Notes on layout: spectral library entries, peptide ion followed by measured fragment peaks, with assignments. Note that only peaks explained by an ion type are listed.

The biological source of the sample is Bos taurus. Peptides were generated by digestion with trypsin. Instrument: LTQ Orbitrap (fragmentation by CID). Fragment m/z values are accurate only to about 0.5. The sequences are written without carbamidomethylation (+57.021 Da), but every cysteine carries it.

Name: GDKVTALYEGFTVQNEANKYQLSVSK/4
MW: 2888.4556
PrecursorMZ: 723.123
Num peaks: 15
641.99 75 b12(2+)
661.43 89 y6
685.31 278 b7
691.58 100 b13(2+)
755.26 458 y13(2+) or b14(2+)
804.49 421 y14(2+)
824.53 366 y7
848.44 148 b8
854.97 381 y15(2+)
928.63 557 y16(2+)
948.10 339 y17-H2O(2+)
957.32 999 y17(2+)
1021.54 234 y18(2+)
1034.42 104 b10
1103.09 81 y19(2+)
Probability correct: 0.99

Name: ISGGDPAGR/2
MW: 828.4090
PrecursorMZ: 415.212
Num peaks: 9
173.16 124 a2
201.02 293 b2
232.27 42 y2
303.16 52 y3
430.07 177 b5
572.21 77 y6
629.40 999 y7
630.54 164 y7 isotope
716.50 471 y8
Probability correct: 0.99

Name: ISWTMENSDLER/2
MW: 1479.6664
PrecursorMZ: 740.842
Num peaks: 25
304.36 71 y2
369.26 61 b3-H2O
417.41 193 y3
470.42 107 b4-H2O
488.20 154 b4 or y8-H2O(2+)
497.45 38 y8(2+)
532.34 174 y4
601.37 152 b5-H2O or y5-H2O
619.49 375 y5
631.84 290 y10-H2O(2+)
640.97 649 y10(2+)
675.41 125 y11-H2O(2+)
684.40 75 y11(2+)
844.55 111 b7-H2O or y7-H2O
845.42 151 b7-NH3 or y7-NH3
862.53 999 y7
863.72 36 y7 isotope
932.58 31 b8-NH3
993.57 777 y8
1064.56 41 b9
1077.62 58 y9-NH3
1094.75 553 y9
1306.60 58 b11
1349.73 33 y11-H2O
1367.88 43 y11
Probability correct: 0.99

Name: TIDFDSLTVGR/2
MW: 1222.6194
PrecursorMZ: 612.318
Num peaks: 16
187.17 168 a2
215.05 86 b2 or y2-NH3
232.04 49 y2
331.19 79 y3
432.33 244 y4
449.28 47 a4
477.17 32 b4
632.44 206 y6
661.42 46 b6-H2O
729.46 80 y7-H2O
747.42 310 y7
774.38 63 b7-H2O
875.52 46 b8-H2O
894.54 172 y8
991.70 98 y9-H2O
1009.63 999 y9
Probability correct: 0.99

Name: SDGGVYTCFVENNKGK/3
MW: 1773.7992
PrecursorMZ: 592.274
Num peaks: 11
203.10 20 b2
299.08 51 b4-H2O
398.18 76 b5-H2O
416.20 21 b5
548.39 29 y9(2+)
560.42 25 y5
680.58 999 y11(2+)
730.12 116 y12(2+)
758.61 75 y13(2+)
786.92 563 y14(2+)
844.60 24 y15(2+)
Probability correct: 0.99